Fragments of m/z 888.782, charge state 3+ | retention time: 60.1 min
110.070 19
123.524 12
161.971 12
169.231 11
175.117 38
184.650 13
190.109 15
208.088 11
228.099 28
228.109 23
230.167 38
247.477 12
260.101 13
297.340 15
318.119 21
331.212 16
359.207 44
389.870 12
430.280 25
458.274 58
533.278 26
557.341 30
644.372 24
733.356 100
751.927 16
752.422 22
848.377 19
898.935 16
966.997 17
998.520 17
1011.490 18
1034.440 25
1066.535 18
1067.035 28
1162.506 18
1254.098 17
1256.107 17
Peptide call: [TMT6plex]-EVVSPQEFK[TMT6plex]QGEDAEVVC[Carbamidomethyl]R
P(correct): 99%
Could also be: none in contention
PTMs: a TMT 6/10/11-plex tag on the N-terminus, a TMT 6/10/11-plex tag on K9 and carbamidomethylation on C18
Calculated monoisotopic mass: 2663.3631 Da
Share of listed intensity explained: 69%
Bonds covered: 11 of 18
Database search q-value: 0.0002
From protein: Neural cell adhesion molecule 2 (Ncam2, O35136)
Protein positions: 119-137
Species: Mus musculus
Precursor neutral mass: 2663.324 Da
Order taken from the database: P5-E7, F8-K9, G11-E12, A14-E15, V16-C18
Assigned peaks: 175.117 (y1+), 230.167 (cleaved tag), 260.101 (int(VC[Carbamidomethyl])), 318.119 (y2-NH3+), 331.212 (a1+), 359.207 (b1+), 430.280 (a2+), 458.274 (b2+), 533.278 (y4+), 557.341 (b3+), 644.372 (b4+), 733.356 (y6+), 751.927 (b9++), 752.422 (b9++ 13C), 848.377 (y7+), 998.520 (b7+), 1034.440 (y9+), 1066.535 (b15++), 1067.035 (b15++ 13C), 1162.506 (y10+)

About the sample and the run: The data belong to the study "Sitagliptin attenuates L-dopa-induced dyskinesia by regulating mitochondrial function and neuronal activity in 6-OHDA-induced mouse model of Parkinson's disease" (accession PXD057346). The biological material was derived from Mus musculus. Conditions of this sample: run type: fraction series; material: striatum; mixed conditions: vehicle + L-dopa and sitagliptin + L-dopa; fraction: fraction 07. For digestion, trypsin was used. The instrument in this experiment was Orbitrap Exploris 240; ions were fragmented by HCD.